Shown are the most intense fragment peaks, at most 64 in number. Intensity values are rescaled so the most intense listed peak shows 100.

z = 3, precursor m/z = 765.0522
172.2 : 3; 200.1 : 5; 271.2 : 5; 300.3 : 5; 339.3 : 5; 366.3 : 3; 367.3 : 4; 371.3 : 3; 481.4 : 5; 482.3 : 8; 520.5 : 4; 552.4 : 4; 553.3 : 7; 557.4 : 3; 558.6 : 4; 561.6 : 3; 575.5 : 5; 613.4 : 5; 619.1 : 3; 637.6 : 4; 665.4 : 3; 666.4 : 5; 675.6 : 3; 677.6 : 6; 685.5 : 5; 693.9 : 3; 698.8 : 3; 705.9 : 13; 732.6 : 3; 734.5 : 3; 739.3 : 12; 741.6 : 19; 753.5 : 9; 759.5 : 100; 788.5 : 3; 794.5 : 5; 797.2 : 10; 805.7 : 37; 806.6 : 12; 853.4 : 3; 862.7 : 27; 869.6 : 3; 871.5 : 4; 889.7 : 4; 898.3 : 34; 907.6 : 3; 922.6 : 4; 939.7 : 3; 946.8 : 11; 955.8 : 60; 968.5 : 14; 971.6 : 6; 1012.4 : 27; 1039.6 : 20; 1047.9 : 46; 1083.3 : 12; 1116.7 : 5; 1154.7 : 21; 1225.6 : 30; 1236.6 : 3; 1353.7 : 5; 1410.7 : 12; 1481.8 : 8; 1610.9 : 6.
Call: QAAIDAIEAGKADAYTENKGTR (confidence 99%)
Modified residues: none; Error: +0.1 ppm; Explained intensity: 84%; Backbone bonds with an ion: 14 of 21; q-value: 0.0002; Observed mass: 2292.135 Da; Order not fixed by the main ion series: Y15-R22
Peak labels:
a2 172.2
b2 200.1
b3 271.2
b4-H2O 366.3
b4-NH3 367.3
b5-H2O 481.4
b5-NH3 482.3
y9(2+) 520.5
b6-H2O 552.4
b6-NH3 553.3
y5-H2O 557.4
y11(2+) 613.4
b7-H2O 665.4
b7-NH3 666.4
y12(2+) 677.6
y13(2+) 705.9
y14(2+) 741.6
p-H2O(3+) 759.5
y7-NH3 788.5
b8-H2O 794.5
y15-H2O(2+) 797.2
y15(2+) 805.7
y16(2+) 862.7
y17(2+) 898.3
b10-H2O 922.6
y18-H2O(2+) 946.8
y18(2+) 955.8
y8 968.5
y19(2+) 1012.4
y9 1039.6
y20(2+) 1047.9
y21(2+) 1083.3
y10 1154.7
y11 1225.6
b13-H2O 1236.6
y12 1353.7
y13 1410.7
y14 1481.8
y15 1610.9

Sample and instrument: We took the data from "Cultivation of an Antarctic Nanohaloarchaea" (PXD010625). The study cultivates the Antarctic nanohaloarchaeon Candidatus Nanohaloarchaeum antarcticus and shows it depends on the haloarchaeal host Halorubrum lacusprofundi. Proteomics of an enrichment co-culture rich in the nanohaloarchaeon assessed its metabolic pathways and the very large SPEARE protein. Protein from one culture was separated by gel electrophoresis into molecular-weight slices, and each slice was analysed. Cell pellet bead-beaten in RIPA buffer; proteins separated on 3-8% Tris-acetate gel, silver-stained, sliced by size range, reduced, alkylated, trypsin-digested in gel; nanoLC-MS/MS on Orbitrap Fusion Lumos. Sample details: run type: fraction series; organism: Candidatus Nanohaloarchaeum antarcticus with Halorubrum lacusprofundi (enrichment co-culture); material: cells (whole cell protein extract); extract: SDS-PAGE gel slice, in-gel trypsin digest; fraction: gel slice 52-95 kDa. The digest was prepared with trypsin. Measured on Orbitrap Fusion Lumos. MS2 resolution: low (0.5 m/z tolerance).